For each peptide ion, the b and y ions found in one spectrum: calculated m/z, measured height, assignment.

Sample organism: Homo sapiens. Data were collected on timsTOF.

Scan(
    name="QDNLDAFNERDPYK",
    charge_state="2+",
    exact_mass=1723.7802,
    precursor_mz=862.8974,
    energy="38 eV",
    mz=np.array([1318.566, 1254.575, 1203.539, 1139.548, 1068.511, 921.442, 678.357, 586.247, 471.220, 407.229]),
    intensity=np.array([379, 549, 359, 458, 1000, 490, 399, 320, 516, 425]),
    ann=["b11", "y10", "b10", "y9", "y8", "y7", "y5", "b5", "b4", "y3"]
)

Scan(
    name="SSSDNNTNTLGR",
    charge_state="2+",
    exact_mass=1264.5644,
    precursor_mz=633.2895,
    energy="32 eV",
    mz=np.array([1091.508, 1091.460, 1004.476, 889.449, 775.406, 706.264, 661.363, 605.216, 560.315, 491.173, 446.272, 377.130, 345.224, 232.140]),
    intensity=np.array([401, 198, 396, 542, 1000, 260, 689, 412, 955, 864, 486, 537, 446, 249]),
    ann=["y10", "b11", "y9", "y8", "y7", "b7", "y6", "b6", "y5", "b5", "y4", "b4", "y3", "y2"]
)

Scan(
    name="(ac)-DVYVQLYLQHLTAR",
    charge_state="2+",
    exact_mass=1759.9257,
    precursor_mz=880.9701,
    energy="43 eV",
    mz=np.array([1515.784, 1504.827, 1414.737, 1341.764, 1301.652, 1242.695, 1114.637, 1036.535, 1001.553, 838.489, 760.388, 725.405, 647.304, 597.347, 519.245, 460.288, 420.177, 347.204, 257.113, 246.156]),
    intensity=np.array([92, 158, 224, 140, 272, 353, 441, 114, 353, 555, 570, 232, 217, 147, 375, 272, 1000, 213, 577, 268]),
    ann=["b12", "y12", "b11", "y11", "b10", "y10", "y9", "b8", "y8", "y7", "b6", "y6", "b5", "y5", "b4", "y4", "b3", "y3", "b2", "y2"]
)

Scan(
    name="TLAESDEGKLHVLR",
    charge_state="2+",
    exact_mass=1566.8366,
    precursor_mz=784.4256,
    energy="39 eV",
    mz=np.array([1282.675, 1153.632, 1044.521, 951.573, 931.437, 822.531, 637.414, 524.330, 502.251, 387.271, 288.203]),
    intensity=np.array([199, 239, 227, 364, 318, 460, 710, 472, 511, 1000, 341]),
    ann=["y11", "y10", "b10", "y8", "b9", "y7", "y5", "y4", "b5", "y3", "y2"]
)

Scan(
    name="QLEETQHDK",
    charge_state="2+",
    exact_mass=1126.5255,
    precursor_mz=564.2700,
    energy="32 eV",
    mz=np.array([999.474, 981.427, 886.390, 757.348, 729.341, 628.305, 601.283, 527.257, 500.235, 242.150]),
    intensity=np.array([237, 169, 1000, 300, 232, 372, 372, 691, 391, 531]),
    ann=["y8", "b8", "y7", "y6", "b6", "y5", "b5", "y4", "b4", "b2"]
)

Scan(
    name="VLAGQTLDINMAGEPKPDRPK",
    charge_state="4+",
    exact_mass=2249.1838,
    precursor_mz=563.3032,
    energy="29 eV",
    mz=np.array([1339.679, 1225.636, 1094.595, 1025.563, 1023.558, 1019.523, 984.004, 966.537, 911.520, 891.464, 840.941, 837.494, 798.436, 784.398, 740.441, 726.885, 683.409, 670.343, 613.322, 612.346, 570.325, 547.801, 515.294, 512.283, 483.772, 469.277, 419.251, 400.267, 341.218, 213.160]),
    intensity=np.array([101, 129, 107, 177, 80, 201, 140, 187, 80, 267, 396, 374, 483, 680, 238, 127, 115, 1000, 123, 949, 133, 483, 244, 170, 214, 150, 357, 105, 275, 86]),
    ann=["y12", "y11", "y10", "b10", "y9", "y19²⁺", "y18²⁺", "y8", "b9", "y16²⁺", "y15²⁺", "y7", "b8", "y14²⁺", "y6", "y13²⁺", "b7", "y12²⁺", "y11²⁺", "y5", "b6", "y10²⁺", "y4", "y9²⁺", "y8²⁺", "b5", "y7²⁺", "y3", "b4", "b2"]
)

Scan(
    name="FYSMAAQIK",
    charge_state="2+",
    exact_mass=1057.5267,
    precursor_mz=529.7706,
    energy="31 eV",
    mz=np.array([912.428, 911.466, 799.344, 748.402, 661.370, 530.330, 529.212, 459.293, 388.255, 311.139]),
    intensity=np.array([281, 240, 157, 1000, 277, 198, 493, 594, 226, 641]),
    ann=["b8", "y8", "b7", "y7", "y6", "y5", "b4", "y4", "y3", "b2"]
)

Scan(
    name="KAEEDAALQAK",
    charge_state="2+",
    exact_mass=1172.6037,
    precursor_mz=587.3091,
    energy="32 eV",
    mz=np.array([1045.516, 1027.505, 974.479, 956.468, 845.436, 828.410, 716.394, 715.326, 644.289, 601.367, 573.251, 530.330, 459.293, 458.225, 346.208, 329.182, 218.150]),
    intensity=np.array([356, 89, 618, 390, 382, 97, 237, 1000, 167, 370, 209, 139, 699, 281, 139, 198, 192]),
    ann=["y10", "b10", "y9", "b9", "y8", "b8", "y7", "b7", "b6", "y6", "b5", "y5", "y4", "b4", "y3", "b3", "y2"]
)

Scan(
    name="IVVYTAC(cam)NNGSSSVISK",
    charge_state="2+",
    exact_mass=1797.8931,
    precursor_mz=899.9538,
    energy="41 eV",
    mz=np.array([1487.679, 1452.679, 1324.616, 1266.578, 1223.568, 1152.531, 992.501, 878.458, 807.407, 764.415, 576.339, 533.329, 475.292, 347.229, 312.228, 234.145]),
    intensity=np.array([210, 312, 325, 306, 357, 191, 465, 586, 331, 357, 255, 318, 701, 516, 465, 1000]),
    ann=["y14", "b14", "y13", "b12", "y12", "y11", "y10", "y9", "b7", "y8", "b5", "y5", "b4", "y3", "b3", "y2"]
)

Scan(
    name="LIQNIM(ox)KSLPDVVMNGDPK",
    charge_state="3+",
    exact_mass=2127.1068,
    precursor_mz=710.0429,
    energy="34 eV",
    mz=np.array([1071.514, 1008.019, 951.477, 944.523, 942.982, 887.447, 859.434, 773.884, 700.366, 227.175]),
    intensity=np.array([81, 233, 1000, 147, 209, 305, 256, 165, 157, 300]),
    ann=["y10", "y18²⁺", "y17²⁺", "b8", "b17²⁺", "y16²⁺", "y8", "y14²⁺", "y13²⁺", "b2"]
)

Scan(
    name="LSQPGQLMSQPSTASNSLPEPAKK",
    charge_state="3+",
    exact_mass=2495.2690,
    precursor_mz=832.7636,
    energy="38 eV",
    mz=np.array([1426.754, 1141.621, 1084.554, 1070.584, 1070.530, 1036.028, 983.552, 943.488, 886.946, 869.509, 821.426, 782.477, 777.910, 724.399, 713.880, 669.393, 611.315, 443.298, 329.182, 275.208]),
    intensity=np.array([215, 466, 1000, 368, 269, 458, 215, 242, 345, 220, 422, 439, 247, 206, 345, 377, 336, 292, 197, 404]),
    ann=["y14", "y11", "y21²⁺", "y10", "b10", "y20²⁺", "y9", "y18²⁺", "y17²⁺", "y8", "y16²⁺", "y7", "y15²⁺", "b7", "y14²⁺", "y6", "b6", "y4", "b3", "y2"]
)

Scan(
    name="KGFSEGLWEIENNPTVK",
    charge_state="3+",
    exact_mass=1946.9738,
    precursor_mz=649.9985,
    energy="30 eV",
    mz=np.array([1276.621, 1229.616, 1147.578, 1043.537, 1034.494, 914.494, 905.452, 851.907, 801.410, 801.383, 752.857, 719.372, 695.836, 672.367, 638.814, 615.312, 606.288, 574.293, 558.325, 549.267, 522.272, 517.751, 457.751, 453.229, 444.282, 420.224, 360.190, 347.229, 333.192]),
    intensity=np.array([204, 146, 144, 357, 748, 249, 265, 76, 1000, 172, 146, 751, 262, 383, 200, 299, 245, 184, 373, 144, 222, 174, 230, 279, 425, 92, 265, 234, 249]),
    ann=["b11", "y10", "b10", "y9", "b9", "y8", "b8", "b15²⁺", "y7", "b14²⁺", "b13²⁺", "b7", "b12²⁺", "y6", "b11²⁺", "y10²⁺", "b6", "b10²⁺", "y5", "b5", "y9²⁺", "b9²⁺", "y8²⁺", "b8²⁺", "y4", "b4", "b7²⁺", "y3", "b3"]
)

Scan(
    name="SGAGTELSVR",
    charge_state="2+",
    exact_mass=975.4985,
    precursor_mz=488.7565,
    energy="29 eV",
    mz=np.array([889.474, 832.452, 761.415, 704.394, 603.346, 474.303, 361.219]),
    intensity=np.array([474, 577, 788, 1000, 869, 679, 394]),
    ann=["y9", "y8", "y7", "y6", "y5", "y4", "y3"]
)